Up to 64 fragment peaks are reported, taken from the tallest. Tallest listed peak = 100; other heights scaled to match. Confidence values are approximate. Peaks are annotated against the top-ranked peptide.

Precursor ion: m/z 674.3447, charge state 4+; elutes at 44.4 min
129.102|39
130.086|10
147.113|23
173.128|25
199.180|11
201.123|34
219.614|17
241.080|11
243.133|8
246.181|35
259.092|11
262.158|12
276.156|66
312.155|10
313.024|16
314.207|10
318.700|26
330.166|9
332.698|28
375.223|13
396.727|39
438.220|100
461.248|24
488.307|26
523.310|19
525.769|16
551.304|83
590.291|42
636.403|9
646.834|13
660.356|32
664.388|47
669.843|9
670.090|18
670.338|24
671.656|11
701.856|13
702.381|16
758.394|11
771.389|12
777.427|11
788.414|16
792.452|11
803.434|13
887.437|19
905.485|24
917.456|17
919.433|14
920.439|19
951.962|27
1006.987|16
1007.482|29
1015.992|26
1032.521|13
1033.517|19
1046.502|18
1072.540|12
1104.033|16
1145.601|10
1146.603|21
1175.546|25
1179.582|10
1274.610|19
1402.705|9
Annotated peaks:
b4	438.220
b5	551.304
b5^2	276.156
b6	664.388
b10^2	590.291
y1-H2O	129.102
b7^2	396.727
y2	246.181
y6	660.356
y17-NH3^2	1007.482
b6^2	332.698
y16^2	951.962
y17^2	1015.992
y4	488.307
y10	1175.546
precursor-NH3^4 isotope	670.338
b8^2	461.248
y1	147.113
y11	1274.610
a5	523.310
y15^2	887.437
precursor-NH3^4	670.090
y9	1046.502
y8	917.456
b4^2	219.614
b19^2	1104.033
y7	788.414
y17-H2O^2	1006.987
b9^2	525.769
y12^2	701.856
b11^2	646.834
y3	375.223
b9-H2O	1032.521
y18^2	1072.540
y7-NH3	771.389
y13^2	758.394
EE-H2O internal	241.080
EE internal	259.092
b7	792.452
y1-NH3	130.086
b10	1179.582
y12	1402.705
precursor-H2O^4	669.843
EI internal	243.133
Possible peptides:
#1 RGSHLIQEEEIKVEEEQGDIEVK, probability 0.99
Modified residues: none; Elemental formula: C114H188N32O43; Calculated monoisotopic mass: 2693.3508 Da; Precursor mass error: -0.4 ppm; Share of listed intensity explained: 77%; Bond coverage: 18 of 22; Protein: Dynein axonemal intermediate chain 7 (DNAI7, Q6TDU7); Order taken from the database: R1-H4, G18-D19

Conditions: This sample is of Homo sapiens origin. Acquired with HCD fragmentation.